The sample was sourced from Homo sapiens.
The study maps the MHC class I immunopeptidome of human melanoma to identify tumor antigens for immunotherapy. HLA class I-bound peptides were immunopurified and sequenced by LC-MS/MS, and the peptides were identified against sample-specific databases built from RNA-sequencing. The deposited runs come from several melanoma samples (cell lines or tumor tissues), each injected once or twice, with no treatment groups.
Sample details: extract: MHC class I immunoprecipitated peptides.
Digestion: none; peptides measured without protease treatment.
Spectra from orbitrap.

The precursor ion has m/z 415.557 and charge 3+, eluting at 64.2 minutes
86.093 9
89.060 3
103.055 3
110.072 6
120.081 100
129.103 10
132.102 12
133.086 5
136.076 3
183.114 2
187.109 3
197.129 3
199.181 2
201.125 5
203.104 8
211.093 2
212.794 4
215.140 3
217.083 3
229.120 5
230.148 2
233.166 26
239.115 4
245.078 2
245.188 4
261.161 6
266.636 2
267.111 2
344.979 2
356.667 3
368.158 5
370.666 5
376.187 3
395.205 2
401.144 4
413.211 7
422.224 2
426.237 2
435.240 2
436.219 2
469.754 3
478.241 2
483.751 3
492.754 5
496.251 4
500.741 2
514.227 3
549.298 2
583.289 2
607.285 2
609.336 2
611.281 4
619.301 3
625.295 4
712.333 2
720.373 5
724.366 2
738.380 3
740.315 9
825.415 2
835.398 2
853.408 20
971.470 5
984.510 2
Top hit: FLDEKTHELL (confidence 99%)
Chemical formula: C57H89N13O18 | Monoisotopic mass: 1243.6449 Da | Cleavages seen: 6 of 9 | Observed mass: 1243.649 Da
Marked peaks:
120.081,imm(F)
233.166,a2
132.102,y1
110.072,imm(H)
261.161,b2
368.158,internal THE
229.120,internal LD
201.125,internal LD-CO
492.754,y8++
245.188,y2
239.115,internal TH
496.251,internal EKTH
483.751,y8-H2O++
217.083,internal DE-CO
376.187,b3
500.741,b8++
426.237,y7-H2O++
436.219,b7++
984.510,y8
435.240,y7++
549.298,y9++
245.078,internal DE
267.111,internal HE